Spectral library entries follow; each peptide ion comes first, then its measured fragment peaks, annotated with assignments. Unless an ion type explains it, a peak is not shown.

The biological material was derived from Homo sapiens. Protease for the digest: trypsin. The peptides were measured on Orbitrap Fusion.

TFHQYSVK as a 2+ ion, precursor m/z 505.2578
120.078	59	immonium F
129.101	130	y1-H2O
130.085	103	y1-NH3
136.075	46	immonium Y
147.112	166	y1
221.128	346	a2
246.179	30	y2
266.123	45	HQ internal
285.134	27	FH internal
368.168	28	b3-H2O
386.181	72	b3
496.277	44	y4
514.241	26	b4
606.328	26	y5-H2O
607.307	66	y5-NH3
624.331	161	y5
677.308	29	b5
746.327	81	b6-H2O
761.390	999	y6
764.330	47	b6
908.461	102	y7
1009.505	284	p
P(correct): 99%